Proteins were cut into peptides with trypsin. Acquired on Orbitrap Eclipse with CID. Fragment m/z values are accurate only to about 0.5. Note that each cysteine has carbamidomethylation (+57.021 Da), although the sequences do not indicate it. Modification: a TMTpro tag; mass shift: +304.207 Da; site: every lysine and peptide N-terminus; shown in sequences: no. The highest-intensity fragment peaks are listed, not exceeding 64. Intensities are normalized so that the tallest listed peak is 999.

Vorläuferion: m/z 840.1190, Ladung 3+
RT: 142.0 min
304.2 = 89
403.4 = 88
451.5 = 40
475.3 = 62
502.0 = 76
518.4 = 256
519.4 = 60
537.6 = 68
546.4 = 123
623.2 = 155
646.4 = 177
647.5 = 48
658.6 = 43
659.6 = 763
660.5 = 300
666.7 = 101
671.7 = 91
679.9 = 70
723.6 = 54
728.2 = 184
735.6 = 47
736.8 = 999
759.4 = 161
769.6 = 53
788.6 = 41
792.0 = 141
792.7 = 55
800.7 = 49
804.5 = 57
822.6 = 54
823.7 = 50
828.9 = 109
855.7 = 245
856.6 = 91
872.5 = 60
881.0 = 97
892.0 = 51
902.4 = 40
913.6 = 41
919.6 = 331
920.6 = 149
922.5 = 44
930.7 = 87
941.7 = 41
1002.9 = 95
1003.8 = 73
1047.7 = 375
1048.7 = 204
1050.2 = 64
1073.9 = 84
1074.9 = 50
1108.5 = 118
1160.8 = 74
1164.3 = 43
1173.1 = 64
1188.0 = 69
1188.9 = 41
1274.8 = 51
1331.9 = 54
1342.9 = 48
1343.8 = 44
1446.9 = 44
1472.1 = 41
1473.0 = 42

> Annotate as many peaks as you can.
y2 304.2, y3 403.4, b2 475.3, y4 518.4, y4 isotope 519.4, b3 546.4, b10 2+ 623.2, y5 646.4, y5 isotope 647.5, b4 659.6, b4 isotope 660.5, y11 2+ 666.7, y12 2+ 723.6, b12 2+ 736.8, y6 759.4, b13 2+ 800.7, b6 855.7, b6 isotope 856.6, y7-NH3 902.4, y7 919.6, y7 isotope 920.6, y16 2+ 930.7, b7 1002.9, b7 isotope 1003.8, y8 1047.7, y8 isotope 1048.7, b8 1073.9, b8 isotope 1074.9, b18 2+ 1108.5, y9 1160.8, b9 1188.0, b9 isotope 1188.9, y10 1274.8, y11 1331.9, b12 1472.1, b12 isotope 1473.0

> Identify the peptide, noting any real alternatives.
AVAIPVFANGNIQCLQDVER
Match confidence: 0.99

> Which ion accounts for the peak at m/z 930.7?
Peak m/z 930.7 -> y16 2+: the last 16 residues (PVFANGNIQCLQDVER), charge 2+.